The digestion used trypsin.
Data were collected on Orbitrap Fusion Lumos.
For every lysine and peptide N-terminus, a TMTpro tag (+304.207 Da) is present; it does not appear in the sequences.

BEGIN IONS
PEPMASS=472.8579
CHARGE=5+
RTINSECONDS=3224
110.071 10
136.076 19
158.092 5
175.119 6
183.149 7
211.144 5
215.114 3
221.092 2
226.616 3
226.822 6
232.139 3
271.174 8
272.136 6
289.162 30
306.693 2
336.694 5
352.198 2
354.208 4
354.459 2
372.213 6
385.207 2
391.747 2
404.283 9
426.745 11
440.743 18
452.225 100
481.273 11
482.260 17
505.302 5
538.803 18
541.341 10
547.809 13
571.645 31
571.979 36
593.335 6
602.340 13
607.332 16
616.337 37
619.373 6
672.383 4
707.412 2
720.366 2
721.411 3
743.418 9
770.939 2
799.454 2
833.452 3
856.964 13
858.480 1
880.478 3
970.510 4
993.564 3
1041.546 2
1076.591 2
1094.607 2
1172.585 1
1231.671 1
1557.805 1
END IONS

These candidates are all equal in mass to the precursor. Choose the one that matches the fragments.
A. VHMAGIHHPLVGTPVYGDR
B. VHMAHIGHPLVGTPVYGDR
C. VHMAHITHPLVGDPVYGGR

Option C. Matched b and y ions per candidate: 9 for A, 12 for B and 25 for C.

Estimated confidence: almost certain, 99%
Fragment annotation: 175.119 [y1+], 232.139 [y2+], 289.162 [y3+], 452.225 [y4+], 226.616 [y4++], 404.283 [b1+], 541.341 [b2+], 271.174 [b2++], 672.383 [b3+], 336.694 [b3++], 743.418 [b4+], 372.213 [b4++], 880.478 [b5+], 440.743 [b5++], 993.564 [b6+], 1094.607 [b7+], 547.809 [b7++], 1231.671 [b8+], 616.337 [b8++], 721.411 [b10++], 481.273 [b10+++], 770.939 [b11++], 799.454 [b12++], 856.964 [b13++], 571.645 [b13+++], 158.092 [y1-NH3+], 215.114 [y2-NH3+], 272.136 [y3-NH3+], 1076.591 [b7-H2O+], 538.803 [b7-H2O++], 607.332 [b8-H2O++], 183.149 [int. PL-CO], 211.144 [int. PL], 221.092 [int. YG], 352.198 [int. HIT], 385.207 [int. LVGD], 482.260 [int. PLVGD], 110.071 [immonium H], 136.076 [immonium Y], 571.979 [b13+++ iso1]